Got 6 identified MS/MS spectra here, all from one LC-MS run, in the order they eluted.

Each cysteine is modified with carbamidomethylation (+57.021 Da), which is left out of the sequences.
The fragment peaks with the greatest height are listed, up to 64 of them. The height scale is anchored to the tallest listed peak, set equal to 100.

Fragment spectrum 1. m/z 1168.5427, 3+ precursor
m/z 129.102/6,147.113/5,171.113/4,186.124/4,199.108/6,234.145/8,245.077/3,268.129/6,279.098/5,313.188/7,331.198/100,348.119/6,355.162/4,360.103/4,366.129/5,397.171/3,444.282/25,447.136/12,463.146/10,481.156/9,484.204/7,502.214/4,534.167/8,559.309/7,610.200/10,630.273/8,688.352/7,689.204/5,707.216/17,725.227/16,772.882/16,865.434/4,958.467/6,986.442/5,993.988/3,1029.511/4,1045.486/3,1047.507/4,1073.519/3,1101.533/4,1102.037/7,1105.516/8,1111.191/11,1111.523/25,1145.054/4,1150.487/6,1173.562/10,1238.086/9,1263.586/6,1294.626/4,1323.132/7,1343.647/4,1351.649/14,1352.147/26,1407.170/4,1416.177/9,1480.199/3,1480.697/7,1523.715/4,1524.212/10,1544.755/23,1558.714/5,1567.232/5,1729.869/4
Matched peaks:
147.11: y1
1047.51: y8
1263.59: y10
1544.76: y13
772.88: y13(2+)
1729.87: y15
865.43: y15(2+)
958.47: y17(2+)
993.99: y18(2+)
1029.51: y19(2+)
1101.53: y21(2+)
1145.05: y22(2+)
1173.56: y23(2+)
1238.09: y24(2+)
1294.63: y25(2+)
1323.13: y26(2+)
1351.65: y27(2+)
1480.20: y29(2+)
1523.72: y30(2+)
1567.23: y31(2+)
1111.19: y33(3+)
129.10: y1-H2O
1407.17: y28-NH3(2+)
1558.71: y31-NH3(2+)
502.21: internal-PTSSE
630.27: internal-PTSSEQ
1102.04: y21(2+)+i
1111.52: y33(3+)+i
1352.15: y27(2+)+i
1480.70: y29(2+)+i
1524.21: y30(2+)+i
Call: (+43.01)-EPTSSEQGGLEGSGSAAGEGKPALSEEERQEQTK
Estimated probability: 0.99
Runners-up: none found
Precursor error: +3.7 ppm; Intensity explained: 43%; Cleavages seen: 19 of 33; Protein: UBX domain-containing protein 1 (UBXN1, Q04323); Residues: 63-96; Precursor neutral mass: 3502.606 Da

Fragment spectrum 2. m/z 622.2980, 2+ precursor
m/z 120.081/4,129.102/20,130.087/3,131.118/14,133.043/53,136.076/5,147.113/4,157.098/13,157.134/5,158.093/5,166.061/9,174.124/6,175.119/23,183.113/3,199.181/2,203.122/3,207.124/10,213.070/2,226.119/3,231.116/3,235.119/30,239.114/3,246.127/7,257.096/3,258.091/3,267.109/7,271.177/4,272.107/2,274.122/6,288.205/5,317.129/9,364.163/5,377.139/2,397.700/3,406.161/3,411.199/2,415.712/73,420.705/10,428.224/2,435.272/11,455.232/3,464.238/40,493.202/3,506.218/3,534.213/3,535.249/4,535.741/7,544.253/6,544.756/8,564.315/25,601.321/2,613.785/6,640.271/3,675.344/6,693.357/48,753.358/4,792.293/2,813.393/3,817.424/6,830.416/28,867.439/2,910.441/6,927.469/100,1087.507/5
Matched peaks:
175.12: y1
288.21: y2
435.27: y3
564.32: y4
693.36: y5
830.42: y6
415.71: y6(2+)
927.47: y7
464.24: y7(2+)
1087.51: y8
544.25: y8(2+)
157.10: b1
317.13: b2
535.25: b8(2+)
158.09: y1-NH3
271.18: y2-NH3
675.34: y5-H2O
813.39: y6-NH3
910.44: y7-NH3
455.23: y7-H2O(2+)
535.74: y8-NH3(2+)
129.10: a1
613.79: precursor-NH3(2+)
207.12: internal-PH-CO
235.12: internal-PH
239.11: internal-HE-CO
258.09: internal-CP
267.11: internal-HE
364.16: internal-PHE
406.16: internal-EEF
493.20: internal-PHEE
640.27: internal-PHEEF
753.36: internal-PHEEFL
120.08: immonium F
133.04: immonium C(cam)
544.76: y8(2+)+i
Call: (+43.01)-LCPHEEFLR
Estimated probability: 0.99
Runners-up: none found
Precursor error: -0.1 ppm; Intensity explained: 83%; Cleavages seen: 8 of 8; Protein: Caspase-4 (CASP4, P49662); Residues: 108-116; Precursor neutral mass: 1242.581 Da

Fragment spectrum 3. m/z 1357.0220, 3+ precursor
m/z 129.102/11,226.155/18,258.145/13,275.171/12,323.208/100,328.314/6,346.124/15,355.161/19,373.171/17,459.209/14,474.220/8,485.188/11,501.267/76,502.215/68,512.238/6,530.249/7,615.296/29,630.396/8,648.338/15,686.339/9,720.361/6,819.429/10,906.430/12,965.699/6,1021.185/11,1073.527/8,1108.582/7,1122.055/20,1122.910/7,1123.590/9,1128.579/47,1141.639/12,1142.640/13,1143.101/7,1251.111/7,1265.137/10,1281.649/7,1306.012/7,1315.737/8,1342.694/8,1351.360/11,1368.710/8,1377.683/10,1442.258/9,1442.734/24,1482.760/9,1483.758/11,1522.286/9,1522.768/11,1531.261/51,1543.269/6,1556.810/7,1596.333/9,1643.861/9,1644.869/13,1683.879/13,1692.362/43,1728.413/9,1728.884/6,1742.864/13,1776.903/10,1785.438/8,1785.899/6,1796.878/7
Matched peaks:
275.17: y2
501.27: y4
648.34: y5
906.43: y7
1073.53: y18(2+)
1122.06: y19(2+)
1377.68: y24(2+)
1482.76: y26(2+)
1531.26: y27(2+)
1643.86: y29(2+)
1692.36: y30(2+)
258.15: b2
373.17: b3
502.22: b4
615.30: b5
686.34: b6
1315.74: b12
1522.77: y27-NH3(2+)
355.16: b3-H2O
129.10: a1
474.22: a4
1351.36: precursor-NH3(3+)
226.16: internal-PK
323.21: internal-PPK
346.12: internal-TDE
459.21: internal-TDEL
512.24: internal-PEGEV
630.40: internal-PPKPPL
Call: (+43.01)-LTDELAPPKPPLPEGEVPPPRPPPPEEKDEEFPEQK
Estimated probability: 0.90
Runners-up: none found
Precursor error: +1.8 ppm; Intensity explained: 63%; Cleavages seen: 15 of 35; Protein: Vinculin (VCL, P18206); Residues: 854-889; Precursor neutral mass: 4068.044 Da

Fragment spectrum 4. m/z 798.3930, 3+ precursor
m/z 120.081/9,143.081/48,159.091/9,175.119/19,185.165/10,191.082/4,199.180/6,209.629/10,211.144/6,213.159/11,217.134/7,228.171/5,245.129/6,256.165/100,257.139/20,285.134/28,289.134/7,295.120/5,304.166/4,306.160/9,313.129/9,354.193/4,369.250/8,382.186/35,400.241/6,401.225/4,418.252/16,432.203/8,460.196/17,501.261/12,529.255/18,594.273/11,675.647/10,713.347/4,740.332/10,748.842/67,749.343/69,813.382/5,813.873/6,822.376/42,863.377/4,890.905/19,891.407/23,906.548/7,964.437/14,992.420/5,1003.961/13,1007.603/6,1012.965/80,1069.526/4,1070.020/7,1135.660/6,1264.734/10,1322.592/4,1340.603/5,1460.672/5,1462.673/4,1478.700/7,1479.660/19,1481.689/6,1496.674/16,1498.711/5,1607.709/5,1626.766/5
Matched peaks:
175.12: y1
418.25: y3
209.63: y3(2+)
1496.67: y13
748.84: y13(2+)
822.38: y14(2+)
890.91: y15(2+)
964.44: y16(2+)
1012.97: y17(2+)
675.65: y17(3+)
143.08: b1
256.17: b2
369.25: b3
400.24: y3-H2O
401.23: y3-NH3
1479.66: y13-NH3
740.33: y13-NH3(2+)
1003.96: y17-H2O(2+)
228.17: a2
211.14: internal-LP
217.13: internal-PF-CO
245.13: internal-PF
257.14: internal-FH-CO
285.13: internal-FH
382.19: internal-PFH
432.20: internal-FHF
529.26: internal-PFHF
120.08: immonium F
749.34: y13(2+)+i
891.41: y15(2+)+i
Call: (+43.01)-VLLPFHFPGSFVEEMSDSRR
Estimated probability: 0.90
Runners-up: none found
Precursor error: -2.6 ppm; Intensity explained: 77%; Cleavages seen: 9 of 19; Protein: Protein THEMIS2 (THEMIS2, Q5TEJ8); Residues: 420-439; Precursor neutral mass: 2392.157 Da

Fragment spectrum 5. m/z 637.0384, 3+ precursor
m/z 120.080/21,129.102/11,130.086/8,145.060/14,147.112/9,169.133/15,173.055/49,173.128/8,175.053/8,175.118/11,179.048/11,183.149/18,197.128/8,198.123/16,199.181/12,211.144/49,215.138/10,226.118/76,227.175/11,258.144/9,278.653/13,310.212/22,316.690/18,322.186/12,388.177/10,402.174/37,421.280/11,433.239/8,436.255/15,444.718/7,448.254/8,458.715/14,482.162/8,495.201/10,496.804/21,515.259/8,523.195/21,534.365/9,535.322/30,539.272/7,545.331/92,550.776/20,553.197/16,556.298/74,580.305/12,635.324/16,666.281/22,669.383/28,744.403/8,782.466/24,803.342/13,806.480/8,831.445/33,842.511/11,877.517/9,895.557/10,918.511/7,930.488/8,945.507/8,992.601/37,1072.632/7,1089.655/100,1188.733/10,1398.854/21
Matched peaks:
175.12: y1
322.19: y2
556.30: y4
278.65: y4(2+)
669.38: y5
782.47: y6
895.56: y7
992.60: y8
496.80: y8(2+)
1089.66: y9
545.33: y9(2+)
1188.73: y10
1398.85: y12
173.06: b1
539.27: y4-NH3
1072.63: y9-NH3
145.06: a1
258.14: a2
169.13: internal-VP-CO
183.15: internal-LP-CO
197.13: internal-VP
198.12: internal-PQ-CO
199.18: internal-LL-CO
211.14: internal-LP
226.12: internal-PQ
227.18: internal-LL
310.21: internal-PLV
421.28: internal-PPLL
436.26: internal-LPQP
534.37: internal-PPLLL
535.32: internal-PQPLV
120.08: immonium F
Call: (+43.01)-ELPQPLVPPLLLPHFR
Estimated probability: 0.99
Runners-up: none found
Precursor error: -2.7 ppm; Intensity explained: 68%; Cleavages seen: 11 of 15; Protein: Rho GTPase-activating protein 9 (ARHGAP9, Q9BRR9); Residues: 640-655; Precursor neutral mass: 1908.093 Da

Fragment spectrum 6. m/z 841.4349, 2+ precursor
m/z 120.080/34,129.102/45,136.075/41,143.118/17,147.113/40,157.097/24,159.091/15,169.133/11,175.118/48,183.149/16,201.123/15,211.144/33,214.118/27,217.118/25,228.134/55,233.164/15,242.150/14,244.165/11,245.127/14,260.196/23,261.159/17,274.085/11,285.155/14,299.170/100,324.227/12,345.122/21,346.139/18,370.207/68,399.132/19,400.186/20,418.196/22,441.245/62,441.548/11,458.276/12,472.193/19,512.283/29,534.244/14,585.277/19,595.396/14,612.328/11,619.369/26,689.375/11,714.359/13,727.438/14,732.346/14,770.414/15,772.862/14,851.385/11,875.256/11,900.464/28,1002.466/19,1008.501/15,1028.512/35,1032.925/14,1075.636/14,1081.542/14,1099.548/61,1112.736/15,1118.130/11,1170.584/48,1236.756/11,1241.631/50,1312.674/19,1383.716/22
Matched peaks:
175.12: y1
714.36: y6
900.46: y8
1028.51: y9
1099.55: y10
1170.58: y11
1241.63: y12
1312.67: y13
1383.72: y14
157.10: b1
228.13: b2
299.17: b3
370.21: b4
441.25: b5
512.28: b6
1081.54: y10-H2O
129.10: a1
214.12: internal-AAA
285.16: internal-AAAA
120.08: immonium F
136.08: immonium Y
Call: (+43.01)-LAAAAAAAQSVYAFSAR
Estimated probability: 0.99
Runners-up: none found
Precursor error: -1.9 ppm; Intensity explained: 54%; Cleavages seen: 11 of 16; Protein: Glutathione peroxidase 1 (GPX1, P07203); Residues: 6-22; Precursor neutral mass: 1680.855 Da

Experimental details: Organism of origin: Homo sapiens. Recorded for this sample: clinical group: histologically normal; time: adult; material: monocytes; extract: basic reversed-phase peptide fractionation; method: basic reversed-phase fractionation, LTQ Orbitrap Elite; fraction: 06. Protein digestion was performed with trypsin. Precursors were fragmented using HCD.